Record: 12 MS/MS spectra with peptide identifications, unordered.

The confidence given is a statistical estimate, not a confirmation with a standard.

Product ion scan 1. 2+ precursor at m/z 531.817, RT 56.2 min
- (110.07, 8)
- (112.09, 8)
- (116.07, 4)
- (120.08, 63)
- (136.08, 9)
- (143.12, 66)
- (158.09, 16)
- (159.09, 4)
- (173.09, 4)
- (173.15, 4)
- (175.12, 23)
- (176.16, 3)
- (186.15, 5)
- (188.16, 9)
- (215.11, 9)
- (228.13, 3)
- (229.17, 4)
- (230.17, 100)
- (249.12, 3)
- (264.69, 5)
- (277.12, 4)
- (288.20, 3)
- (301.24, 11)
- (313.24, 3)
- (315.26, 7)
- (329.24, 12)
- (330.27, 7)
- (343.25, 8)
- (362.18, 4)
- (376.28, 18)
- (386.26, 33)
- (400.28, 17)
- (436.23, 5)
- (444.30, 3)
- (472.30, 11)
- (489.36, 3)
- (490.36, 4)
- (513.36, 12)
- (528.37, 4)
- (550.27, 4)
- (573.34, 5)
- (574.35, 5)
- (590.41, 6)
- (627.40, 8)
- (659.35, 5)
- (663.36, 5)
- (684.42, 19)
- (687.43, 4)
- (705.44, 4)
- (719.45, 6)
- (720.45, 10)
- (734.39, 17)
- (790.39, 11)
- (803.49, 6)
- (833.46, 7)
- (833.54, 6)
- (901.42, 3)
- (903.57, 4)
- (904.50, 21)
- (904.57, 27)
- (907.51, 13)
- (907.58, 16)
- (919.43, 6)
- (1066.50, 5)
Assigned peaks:
175.12 y1+
436.23 y4+
550.27 y5+
663.36 y6+
343.25 b1+
400.28 b2+
513.36 b3+
627.40 b4+
684.42 b5+
158.09 y1-NH3+
215.11 y2-NH3+
362.18 y3-NH3+
315.26 a1+
112.09 imm. R-NH3
120.08 imm. F
230.17 cleaved tag
Top hit: [TMT6plex]-IGINGFGR (99%)
Formula: C45[13C]4H80N13[15N]O12

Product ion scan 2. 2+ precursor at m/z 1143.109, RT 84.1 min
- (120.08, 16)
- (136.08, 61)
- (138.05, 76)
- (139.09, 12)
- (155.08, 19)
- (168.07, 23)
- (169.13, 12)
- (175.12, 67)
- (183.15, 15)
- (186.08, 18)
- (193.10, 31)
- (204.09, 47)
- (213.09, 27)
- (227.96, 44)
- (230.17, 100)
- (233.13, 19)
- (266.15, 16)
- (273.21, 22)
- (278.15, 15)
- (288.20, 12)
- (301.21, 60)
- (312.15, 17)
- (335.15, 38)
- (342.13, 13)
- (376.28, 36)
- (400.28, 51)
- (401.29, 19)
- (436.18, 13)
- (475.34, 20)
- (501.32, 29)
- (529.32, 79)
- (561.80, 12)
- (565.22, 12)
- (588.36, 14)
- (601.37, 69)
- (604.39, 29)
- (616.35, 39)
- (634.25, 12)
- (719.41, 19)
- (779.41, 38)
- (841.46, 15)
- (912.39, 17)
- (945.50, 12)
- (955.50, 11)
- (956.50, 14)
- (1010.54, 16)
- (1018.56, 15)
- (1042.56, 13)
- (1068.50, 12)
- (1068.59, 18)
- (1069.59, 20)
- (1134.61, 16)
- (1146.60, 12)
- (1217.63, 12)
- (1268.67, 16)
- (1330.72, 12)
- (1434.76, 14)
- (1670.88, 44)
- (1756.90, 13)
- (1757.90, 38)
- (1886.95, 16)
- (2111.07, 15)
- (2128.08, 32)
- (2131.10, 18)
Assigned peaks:
175.12 y1+
288.20 y2+
401.29 y3+
601.37 y5+
1146.60 y10+
1217.63 y11+
1330.72 y12+
1756.90 y16+
301.21 b1+
400.28 b2+
529.32 b3+
616.35 b4+
841.46 b6+
955.50 b7+
1068.59 b8+
1268.67 b10+
273.21 a1+
501.32 a3+
588.36 a4+
230.17 cleaved tag
1069.59 b8+ isotope
Top hit: [TMT6plex]-AVESPQNLAELTSDAELLR (99%)
Formula: C95[13C]4H166N25[15N]O35
Taxon: Drosophila melanogaster

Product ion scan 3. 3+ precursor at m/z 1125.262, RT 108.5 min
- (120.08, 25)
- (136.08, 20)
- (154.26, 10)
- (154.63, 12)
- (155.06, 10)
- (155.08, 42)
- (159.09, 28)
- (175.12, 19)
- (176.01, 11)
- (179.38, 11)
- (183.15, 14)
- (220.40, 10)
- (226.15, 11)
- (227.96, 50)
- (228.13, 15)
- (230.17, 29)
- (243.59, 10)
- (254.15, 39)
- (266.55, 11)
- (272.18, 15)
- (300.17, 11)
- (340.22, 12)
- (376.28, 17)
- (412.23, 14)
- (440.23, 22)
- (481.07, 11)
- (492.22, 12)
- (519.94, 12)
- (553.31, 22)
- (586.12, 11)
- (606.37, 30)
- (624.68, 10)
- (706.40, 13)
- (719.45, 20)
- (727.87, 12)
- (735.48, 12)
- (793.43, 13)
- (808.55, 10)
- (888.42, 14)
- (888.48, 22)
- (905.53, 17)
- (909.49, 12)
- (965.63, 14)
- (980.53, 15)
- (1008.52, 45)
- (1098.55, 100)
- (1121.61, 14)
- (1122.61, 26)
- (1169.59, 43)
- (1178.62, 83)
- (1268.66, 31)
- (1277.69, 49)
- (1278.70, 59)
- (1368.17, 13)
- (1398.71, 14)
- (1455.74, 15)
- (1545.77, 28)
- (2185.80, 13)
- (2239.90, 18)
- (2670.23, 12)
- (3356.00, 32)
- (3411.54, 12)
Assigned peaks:
175.12 y1+
888.42 y7+
1098.55 y9+
1169.59 y10+
1268.66 y11+
706.40 b4+
793.43 b5+
1008.52 b7+
1121.61 b8+
1178.62 b9+
1277.69 b10+
254.15 int. GVP
440.23 int. PGVW
553.31 int. PGVWL
120.08 imm. F
159.09 imm. W
230.17 cleaved tag
1278.70 b10+ isotope
Top hit: [TMT6plex]-FLSESTNLGVPGVWLFEVAPIENEQNVR (90%)
Formula: C151[13C]4H238N37[15N]O46
Taxon: Drosophila melanogaster

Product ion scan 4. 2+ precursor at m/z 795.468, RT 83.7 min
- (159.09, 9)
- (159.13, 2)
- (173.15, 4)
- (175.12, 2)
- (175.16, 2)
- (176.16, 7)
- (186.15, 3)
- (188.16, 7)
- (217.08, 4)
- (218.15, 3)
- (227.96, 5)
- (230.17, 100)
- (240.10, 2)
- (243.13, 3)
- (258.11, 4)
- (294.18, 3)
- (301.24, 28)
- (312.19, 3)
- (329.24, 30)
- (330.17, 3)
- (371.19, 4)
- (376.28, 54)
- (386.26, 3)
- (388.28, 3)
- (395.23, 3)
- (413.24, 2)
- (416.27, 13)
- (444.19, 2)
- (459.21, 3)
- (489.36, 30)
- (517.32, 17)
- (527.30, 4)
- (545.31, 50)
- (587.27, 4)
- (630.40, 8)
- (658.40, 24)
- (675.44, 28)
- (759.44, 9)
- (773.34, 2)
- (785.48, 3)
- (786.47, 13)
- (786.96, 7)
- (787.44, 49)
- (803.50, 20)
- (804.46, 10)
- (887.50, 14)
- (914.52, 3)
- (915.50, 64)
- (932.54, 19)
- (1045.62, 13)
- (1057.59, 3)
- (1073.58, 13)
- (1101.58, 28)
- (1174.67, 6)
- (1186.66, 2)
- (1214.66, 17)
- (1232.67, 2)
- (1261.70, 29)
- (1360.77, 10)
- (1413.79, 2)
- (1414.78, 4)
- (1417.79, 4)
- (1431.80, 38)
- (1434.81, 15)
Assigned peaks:
376.28 y1+
489.36 y2+
675.44 y3+
803.50 y4+
932.54 y5+
1045.62 y6+
1174.67 y7+
1261.70 y8+
329.24 b1+
416.27 b2+
545.31 b3+
658.40 b4+
787.44 b5+
915.50 b6+
1101.58 b7+
1214.66 b8+
785.48 y4-H2O+
914.52 y5-H2O+
527.30 b3-H2O+
301.24 a1+
388.28 a2+
517.32 a3+
630.40 a4+
759.44 a5+
887.50 a6+
1073.58 a7+
1186.66 a8+
786.47 p-H2O++
786.96 p-NH3++
217.08 int. SE
240.10 int. EQ-H2O
243.13 int. EI
258.11 int. EQ
330.17 int. SEI
371.19 int. IEQ
444.19 int. EQW
459.21 int. SEIE
159.09 imm. W
230.17 cleaved tag
Top hit: [TMT6plex]-VSEIEQWIK[TMT6plex] (99%)
Formula: C68[13C]8H122N14[15N]2O20
Taxon: Drosophila melanogaster

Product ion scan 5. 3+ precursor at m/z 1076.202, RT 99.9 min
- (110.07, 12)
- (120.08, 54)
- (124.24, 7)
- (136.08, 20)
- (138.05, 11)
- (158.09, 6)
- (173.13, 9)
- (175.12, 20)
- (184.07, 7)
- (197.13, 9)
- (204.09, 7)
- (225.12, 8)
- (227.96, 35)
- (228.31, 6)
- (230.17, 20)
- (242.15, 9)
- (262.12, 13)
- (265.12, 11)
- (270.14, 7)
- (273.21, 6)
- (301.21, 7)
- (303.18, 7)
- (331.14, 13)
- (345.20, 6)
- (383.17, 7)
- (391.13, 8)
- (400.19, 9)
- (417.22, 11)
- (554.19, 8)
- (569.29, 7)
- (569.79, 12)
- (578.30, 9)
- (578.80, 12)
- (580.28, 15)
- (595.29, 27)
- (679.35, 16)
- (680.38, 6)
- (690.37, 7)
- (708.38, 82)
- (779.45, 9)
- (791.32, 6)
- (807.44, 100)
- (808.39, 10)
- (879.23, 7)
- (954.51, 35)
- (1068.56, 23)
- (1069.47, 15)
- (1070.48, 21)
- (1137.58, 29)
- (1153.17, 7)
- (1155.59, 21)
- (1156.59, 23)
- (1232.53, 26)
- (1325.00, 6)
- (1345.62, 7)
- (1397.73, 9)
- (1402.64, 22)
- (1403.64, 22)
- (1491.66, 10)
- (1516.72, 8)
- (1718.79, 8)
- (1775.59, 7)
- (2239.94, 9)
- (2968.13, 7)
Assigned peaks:
175.12 y1+
303.18 y2+
417.22 y3+
580.28 y4+
679.35 y5+
808.39 y6+
1069.47 y8+
1232.53 y9+
1345.62 y10+
1402.64 y11+
345.20 b1+
595.29 b3+
708.38 b4+
807.44 b5+
954.51 b6+
1068.56 b7+
1155.59 b8+
158.09 y1-NH3+
400.19 y3-NH3+
690.37 b4-H2O+
1137.58 b8-H2O+
680.38 a4+
779.45 a5+
242.15 int. IQ
262.12 int. FN
265.12 int. YT
391.13 int. TC[Carbamidomethyl]E
554.19 int. YTC[Carbamidomethyl]E
120.08 imm. F
136.08 imm. Y
230.17 cleaved tag
1156.59 b8+ isotope
1403.64 y11+ isotope
Top hit: [TMT6plex]-DYSLVFNSIQLSDLGLYTC[Carbamidomethyl]EVYNQR (99%)
Formula: C141[13C]4H221N34[15N]O46S
Taxon: Drosophila melanogaster

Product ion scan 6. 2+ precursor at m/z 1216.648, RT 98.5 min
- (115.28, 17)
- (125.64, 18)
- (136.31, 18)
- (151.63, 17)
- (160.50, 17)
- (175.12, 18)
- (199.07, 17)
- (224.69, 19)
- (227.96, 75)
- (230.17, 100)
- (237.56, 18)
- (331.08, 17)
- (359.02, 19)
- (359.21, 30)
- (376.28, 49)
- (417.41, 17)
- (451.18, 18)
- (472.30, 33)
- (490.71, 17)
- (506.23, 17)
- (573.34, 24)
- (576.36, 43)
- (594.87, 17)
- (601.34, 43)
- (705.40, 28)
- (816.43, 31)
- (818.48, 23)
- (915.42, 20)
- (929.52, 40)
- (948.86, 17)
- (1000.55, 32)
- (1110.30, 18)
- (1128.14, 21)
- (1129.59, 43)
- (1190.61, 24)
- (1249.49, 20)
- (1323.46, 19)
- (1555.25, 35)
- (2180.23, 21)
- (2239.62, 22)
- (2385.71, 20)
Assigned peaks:
376.28 y1+
576.36 y3+
705.40 y4+
818.48 y5+
1190.61 y8+
359.21 b1+
472.30 b2+
601.34 b3+
816.43 b5+
929.52 b6+
1000.55 b7+
1129.59 b8+
573.34 a3+
230.17 cleaved tag
Top hit: [TMT6plex]-ELESQLAEIQEDLEAEK[TMT6plex] (99%)
Formula: C99[13C]8H176N22[15N]2O39

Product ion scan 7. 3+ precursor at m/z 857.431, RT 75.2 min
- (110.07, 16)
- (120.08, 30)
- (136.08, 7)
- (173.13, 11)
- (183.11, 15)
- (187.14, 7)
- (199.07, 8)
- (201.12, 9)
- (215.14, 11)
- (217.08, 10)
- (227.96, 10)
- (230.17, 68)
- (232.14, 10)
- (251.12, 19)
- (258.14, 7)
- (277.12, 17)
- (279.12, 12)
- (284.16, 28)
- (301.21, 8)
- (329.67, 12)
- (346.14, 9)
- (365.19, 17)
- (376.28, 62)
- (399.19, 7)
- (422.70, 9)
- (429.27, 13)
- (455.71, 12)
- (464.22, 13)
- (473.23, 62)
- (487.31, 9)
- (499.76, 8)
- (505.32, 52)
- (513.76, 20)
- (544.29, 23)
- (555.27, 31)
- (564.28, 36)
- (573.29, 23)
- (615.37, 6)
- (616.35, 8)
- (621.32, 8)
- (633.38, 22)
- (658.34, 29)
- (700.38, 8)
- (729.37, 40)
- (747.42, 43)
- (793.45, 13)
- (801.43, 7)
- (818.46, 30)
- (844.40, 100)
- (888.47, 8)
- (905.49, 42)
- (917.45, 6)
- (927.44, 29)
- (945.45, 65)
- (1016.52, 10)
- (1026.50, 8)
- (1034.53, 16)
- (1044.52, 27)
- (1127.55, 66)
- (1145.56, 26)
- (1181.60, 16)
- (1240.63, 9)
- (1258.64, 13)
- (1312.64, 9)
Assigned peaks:
376.28 y1+
505.32 y2+
633.38 y3+
747.42 y4+
818.46 y5+
905.49 y6+
1034.53 y7+
1181.60 y8+
1312.64 y9+
301.21 b1+
429.27 b2+
544.29 b3+
658.34 b4+
729.37 b5+
844.40 b6+
945.45 b7+
1044.52 b8+
1145.56 b9+
1258.64 b10+
487.31 y2-H2O+
615.37 y3-H2O+
616.35 y3-NH3+
801.43 y5-NH3+
888.47 y6-NH3+
1016.52 y7-H2O+
927.44 b7-H2O+
1026.50 b8-H2O+
1127.55 b9-H2O+
1240.63 b10-H2O+
917.45 a7+
173.13 int. TV-CO
183.11 int. TV-H2O
187.14 int. TI-CO
199.07 int. DT-H2O
201.12 int. TV
215.14 int. TI
217.08 int. DT
251.12 int. MF-CO
277.12 int. FE
279.12 int. MF
120.08 imm. F
230.17 cleaved tag
Top hit: [TMT6plex]-AQDNADTVTIMFESANQEK[TMT6plex] (99%)
Formula: C103[13C]8H178N26[15N]2O39S
Taxon: Drosophila melanogaster

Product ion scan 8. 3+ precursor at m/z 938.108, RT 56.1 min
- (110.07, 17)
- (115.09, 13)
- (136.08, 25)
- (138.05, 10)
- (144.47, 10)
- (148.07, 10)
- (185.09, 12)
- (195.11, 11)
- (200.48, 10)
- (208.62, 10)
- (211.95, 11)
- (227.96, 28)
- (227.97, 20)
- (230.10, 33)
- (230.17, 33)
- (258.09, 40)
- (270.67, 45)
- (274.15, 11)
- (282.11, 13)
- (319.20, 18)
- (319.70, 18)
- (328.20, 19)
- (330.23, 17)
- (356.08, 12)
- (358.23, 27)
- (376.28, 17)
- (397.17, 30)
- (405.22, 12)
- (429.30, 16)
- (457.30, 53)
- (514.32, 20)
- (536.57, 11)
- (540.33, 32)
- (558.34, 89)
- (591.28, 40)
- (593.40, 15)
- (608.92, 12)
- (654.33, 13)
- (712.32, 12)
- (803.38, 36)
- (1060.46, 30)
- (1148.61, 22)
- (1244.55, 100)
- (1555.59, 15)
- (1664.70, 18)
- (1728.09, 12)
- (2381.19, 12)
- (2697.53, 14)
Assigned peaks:
803.38 y7+
1060.46 y9+
1244.55 y11+
1664.70 y14+
358.23 b1+
457.30 b2+
558.34 b3+
1148.61 b9+
540.33 b3-H2O+
330.23 a1+
429.30 a2+
185.09 int. PS
195.11 int. PP
230.10 int. PC[Carbamidomethyl]-CO
258.09 int. PC[Carbamidomethyl]
397.17 int. PPSD
591.28 int. PPPPSD
136.08 imm. Y
230.17 cleaved tag
Top hit: [TMT6plex]-QVTPPPPSDPC[Carbamidomethyl]YPSPC[Carbamidomethyl]GPNSIC[Carbamidomethyl]R (90%)
Formula: C117[13C]4H187N32[15N]O38S3
Taxon: Drosophila melanogaster

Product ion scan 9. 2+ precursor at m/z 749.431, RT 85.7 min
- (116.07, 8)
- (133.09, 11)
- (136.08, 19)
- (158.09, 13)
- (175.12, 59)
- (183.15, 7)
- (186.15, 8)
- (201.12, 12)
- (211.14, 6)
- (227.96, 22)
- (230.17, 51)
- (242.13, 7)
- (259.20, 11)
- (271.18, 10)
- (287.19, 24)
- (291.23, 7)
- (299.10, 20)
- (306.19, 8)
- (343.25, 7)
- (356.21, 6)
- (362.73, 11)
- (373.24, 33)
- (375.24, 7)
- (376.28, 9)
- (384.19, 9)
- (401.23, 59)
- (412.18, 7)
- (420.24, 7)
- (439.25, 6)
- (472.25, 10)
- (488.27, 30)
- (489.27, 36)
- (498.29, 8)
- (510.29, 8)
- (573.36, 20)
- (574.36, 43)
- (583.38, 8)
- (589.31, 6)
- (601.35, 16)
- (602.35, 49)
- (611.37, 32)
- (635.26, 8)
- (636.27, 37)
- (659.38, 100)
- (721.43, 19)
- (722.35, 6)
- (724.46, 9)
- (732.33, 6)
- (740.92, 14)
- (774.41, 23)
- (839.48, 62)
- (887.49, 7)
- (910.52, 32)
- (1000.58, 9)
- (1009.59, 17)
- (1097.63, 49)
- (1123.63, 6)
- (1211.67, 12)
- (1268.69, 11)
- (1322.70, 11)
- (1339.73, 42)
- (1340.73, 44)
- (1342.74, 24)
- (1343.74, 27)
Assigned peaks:
175.12 y1+
375.24 y3+
659.38 y6+
774.41 y7+
887.49 y8+
1000.58 y9+
1097.63 y10+
1211.67 y11+
287.19 b1+
401.23 b2+
498.29 b3+
611.37 b4+
724.46 b5+
839.48 b6+
910.52 b7+
1009.59 b8+
1123.63 b9+
158.09 y1-NH3+
271.18 y2-NH3+
472.25 y4-NH3+
259.20 a1+
373.24 a2+
583.38 a4+
740.92 p-NH3++
183.15 int. PL-CO
201.12 int. SL
211.14 int. PL
439.25 int. PLLD
510.29 int. PLLDA
230.17 cleaved tag
Top hit: [TMT6plex]-GNPLLDAVNSLR (99%)
Formula: C62[13C]4H113N18[15N]O20
Taxon: Drosophila melanogaster

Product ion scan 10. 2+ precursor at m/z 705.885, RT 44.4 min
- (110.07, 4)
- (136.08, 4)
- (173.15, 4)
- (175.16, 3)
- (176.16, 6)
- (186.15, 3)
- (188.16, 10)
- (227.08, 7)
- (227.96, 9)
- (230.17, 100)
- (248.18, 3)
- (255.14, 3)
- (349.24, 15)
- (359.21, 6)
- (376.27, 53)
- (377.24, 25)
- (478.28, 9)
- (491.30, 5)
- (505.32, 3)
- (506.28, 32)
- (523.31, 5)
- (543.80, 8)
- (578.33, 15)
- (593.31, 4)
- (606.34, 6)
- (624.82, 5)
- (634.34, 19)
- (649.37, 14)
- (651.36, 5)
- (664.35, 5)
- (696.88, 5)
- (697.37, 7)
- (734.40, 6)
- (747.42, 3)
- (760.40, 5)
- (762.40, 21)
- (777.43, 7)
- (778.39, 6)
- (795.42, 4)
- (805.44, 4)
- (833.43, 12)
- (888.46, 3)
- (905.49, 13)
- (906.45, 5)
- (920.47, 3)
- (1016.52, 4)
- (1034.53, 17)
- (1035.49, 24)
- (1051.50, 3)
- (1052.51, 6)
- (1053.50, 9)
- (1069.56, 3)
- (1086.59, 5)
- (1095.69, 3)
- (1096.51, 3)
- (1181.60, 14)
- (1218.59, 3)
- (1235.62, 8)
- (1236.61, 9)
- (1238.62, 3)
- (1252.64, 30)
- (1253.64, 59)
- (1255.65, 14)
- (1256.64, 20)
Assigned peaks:
376.27 y1+
491.30 y2+
578.33 y3+
649.37 y4+
777.43 y5+
905.49 y6+
1034.53 y7+
377.24 b1+
506.28 b2+
634.34 b3+
762.40 b4+
833.43 b5+
920.47 b6+
1035.49 b7+
760.40 y5-NH3+
888.46 y6-NH3+
1016.52 y7-H2O+
349.24 a1+
478.28 a2+
606.34 a3+
734.40 a4+
805.44 a5+
696.88 p-H2O++
697.37 p-NH3++
230.17 cleaved tag
Top hit: [TMT6plex]-FEQQASDK[TMT6plex] (99%)
Formula: C56[13C]8H101N13[15N]2O20

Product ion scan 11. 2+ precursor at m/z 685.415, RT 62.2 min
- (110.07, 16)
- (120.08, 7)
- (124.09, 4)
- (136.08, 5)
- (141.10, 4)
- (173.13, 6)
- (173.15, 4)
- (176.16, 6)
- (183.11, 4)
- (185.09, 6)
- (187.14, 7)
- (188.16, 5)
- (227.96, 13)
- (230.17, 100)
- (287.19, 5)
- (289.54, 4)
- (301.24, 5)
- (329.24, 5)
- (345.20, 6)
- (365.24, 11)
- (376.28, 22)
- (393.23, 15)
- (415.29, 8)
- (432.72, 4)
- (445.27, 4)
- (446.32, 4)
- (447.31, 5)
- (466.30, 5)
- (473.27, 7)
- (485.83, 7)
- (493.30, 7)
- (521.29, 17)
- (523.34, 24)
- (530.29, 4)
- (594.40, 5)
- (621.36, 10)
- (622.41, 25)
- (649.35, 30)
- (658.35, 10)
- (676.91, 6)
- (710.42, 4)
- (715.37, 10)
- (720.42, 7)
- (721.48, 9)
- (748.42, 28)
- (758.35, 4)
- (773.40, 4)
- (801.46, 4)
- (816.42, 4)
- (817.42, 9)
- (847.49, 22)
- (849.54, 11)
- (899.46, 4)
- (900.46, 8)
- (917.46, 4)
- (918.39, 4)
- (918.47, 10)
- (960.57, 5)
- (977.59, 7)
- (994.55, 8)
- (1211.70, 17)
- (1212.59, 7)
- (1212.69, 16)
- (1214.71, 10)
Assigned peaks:
376.28 y1+
523.34 y2+
622.41 y3+
721.48 y4+
849.54 y5+
977.59 y6+
393.23 b1+
521.29 b2+
649.35 b3+
748.42 b4+
847.49 b5+
994.55 b6+
960.57 y6-NH3+
365.24 a1+
493.30 a2+
621.36 a3+
720.42 a4+
676.91 p-NH3++
120.08 imm. F
136.08 imm. Y
230.17 cleaved tag
Top hit: [TMT6plex]-YQQVVFK[TMT6plex] (99%)
Formula: C60[13C]8H106N12[15N]2O15
Taxon: Drosophila melanogaster

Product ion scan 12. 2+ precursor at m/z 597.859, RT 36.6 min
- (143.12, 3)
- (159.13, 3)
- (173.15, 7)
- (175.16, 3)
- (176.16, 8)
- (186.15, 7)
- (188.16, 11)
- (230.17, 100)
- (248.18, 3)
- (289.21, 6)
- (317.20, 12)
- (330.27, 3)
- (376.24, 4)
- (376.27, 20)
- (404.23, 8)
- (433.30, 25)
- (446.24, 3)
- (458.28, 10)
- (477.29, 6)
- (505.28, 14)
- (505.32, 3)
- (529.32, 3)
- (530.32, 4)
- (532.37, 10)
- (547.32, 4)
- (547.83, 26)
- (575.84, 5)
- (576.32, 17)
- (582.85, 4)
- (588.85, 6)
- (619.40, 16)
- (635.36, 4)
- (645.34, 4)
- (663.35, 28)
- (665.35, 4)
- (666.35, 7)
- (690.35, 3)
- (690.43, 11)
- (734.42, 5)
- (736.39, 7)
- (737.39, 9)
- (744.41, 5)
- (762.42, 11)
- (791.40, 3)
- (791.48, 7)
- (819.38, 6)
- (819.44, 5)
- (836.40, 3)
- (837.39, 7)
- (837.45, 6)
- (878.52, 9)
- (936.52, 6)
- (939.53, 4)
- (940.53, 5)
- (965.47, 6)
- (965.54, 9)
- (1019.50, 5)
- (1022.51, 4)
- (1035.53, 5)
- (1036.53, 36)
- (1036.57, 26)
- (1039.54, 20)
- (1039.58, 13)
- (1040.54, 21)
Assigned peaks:
376.27 y1+
433.30 y2+
532.37 y3+
619.40 y4+
690.43 y5+
791.48 y6+
878.52 y7+
317.20 b1+
404.23 b2+
505.28 b3+
576.32 b4+
663.35 b5+
762.42 b6+
819.44 b7+
645.34 b5-H2O+
744.41 b6-H2O+
289.21 a1+
376.24 a2+
477.29 a3+
635.36 a5+
734.42 a6+
588.85 p-H2O++
230.17 cleaved tag
Top hit: [TMT6plex]-SSTASVGK[TMT6plex] (99%)
Formula: C45[13C]8H93N11[15N]2O17

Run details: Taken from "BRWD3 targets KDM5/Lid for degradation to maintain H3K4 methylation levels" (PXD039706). Species of origin: Drosophila melanogaster. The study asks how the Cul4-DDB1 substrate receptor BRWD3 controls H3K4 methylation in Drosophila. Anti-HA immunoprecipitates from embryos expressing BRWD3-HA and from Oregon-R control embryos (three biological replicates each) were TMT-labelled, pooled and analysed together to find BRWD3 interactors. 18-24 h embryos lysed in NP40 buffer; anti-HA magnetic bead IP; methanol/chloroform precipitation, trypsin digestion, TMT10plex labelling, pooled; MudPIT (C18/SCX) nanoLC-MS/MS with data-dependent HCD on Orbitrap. Experimental condition: material: embryos; time: 18-24 h after egg laying; extract: anti-HA immunoprecipitation; mixed conditions: BRWD3-HA IP and Oregon-R control IP, 3 replicates each. Protease used: trypsin. For these measurements the instrument was Orbitrap Fusion and fragmentation was done by HCD.